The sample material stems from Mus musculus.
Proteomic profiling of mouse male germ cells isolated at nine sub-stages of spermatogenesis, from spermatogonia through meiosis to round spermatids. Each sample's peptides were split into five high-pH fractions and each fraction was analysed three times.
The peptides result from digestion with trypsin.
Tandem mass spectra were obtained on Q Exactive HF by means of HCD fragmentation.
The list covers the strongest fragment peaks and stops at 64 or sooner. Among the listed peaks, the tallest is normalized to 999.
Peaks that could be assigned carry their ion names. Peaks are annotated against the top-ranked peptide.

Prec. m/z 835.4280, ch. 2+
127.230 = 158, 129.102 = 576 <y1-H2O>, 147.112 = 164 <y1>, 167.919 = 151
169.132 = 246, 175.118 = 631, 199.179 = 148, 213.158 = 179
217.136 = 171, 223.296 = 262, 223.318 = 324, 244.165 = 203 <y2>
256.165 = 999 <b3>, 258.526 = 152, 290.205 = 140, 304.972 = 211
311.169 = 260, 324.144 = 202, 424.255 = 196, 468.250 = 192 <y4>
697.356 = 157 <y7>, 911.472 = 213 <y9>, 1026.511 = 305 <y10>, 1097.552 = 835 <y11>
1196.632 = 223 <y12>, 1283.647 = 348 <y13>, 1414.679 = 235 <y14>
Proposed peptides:
1) AALMSVADTLGTAHSPK | confident
Theoretical neutral mass: 1668.8505 Da; Precursor error: -5.4 ppm; Explained intensity: 56%; Bond coverage: 10 of 16; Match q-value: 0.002; Protein match: Probable E3 ubiquitin-protein ligase IRF2BPL (Irf2bpl, Q8K3X4); Location: 604-620; Species: Mus musculus; Peptide ends: one end was not made by the enzyme